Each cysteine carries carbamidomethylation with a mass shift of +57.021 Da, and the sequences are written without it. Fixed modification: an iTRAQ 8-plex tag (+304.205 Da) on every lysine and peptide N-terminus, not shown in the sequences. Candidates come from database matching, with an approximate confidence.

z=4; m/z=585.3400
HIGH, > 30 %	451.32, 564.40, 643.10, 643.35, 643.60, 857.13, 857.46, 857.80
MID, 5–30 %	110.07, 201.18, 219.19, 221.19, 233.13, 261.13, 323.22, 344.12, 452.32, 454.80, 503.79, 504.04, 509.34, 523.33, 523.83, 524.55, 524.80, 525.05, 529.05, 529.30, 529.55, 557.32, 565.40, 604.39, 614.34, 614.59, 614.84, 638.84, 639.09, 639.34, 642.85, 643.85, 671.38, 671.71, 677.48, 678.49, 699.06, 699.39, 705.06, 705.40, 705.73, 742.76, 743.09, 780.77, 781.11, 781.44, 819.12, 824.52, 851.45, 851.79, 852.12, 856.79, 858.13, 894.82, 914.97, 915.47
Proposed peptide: not identified
Observed mass: 2337.331 Da

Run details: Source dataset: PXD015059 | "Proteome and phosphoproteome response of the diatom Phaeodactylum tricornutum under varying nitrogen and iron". The material is from Phaeodactylum tricornutum. The sample: material: cells; fraction: fraction 1. Tandem mass spectra were obtained on LTQ Orbitrap Velos. Fragment tolerance: 0.5 m/z.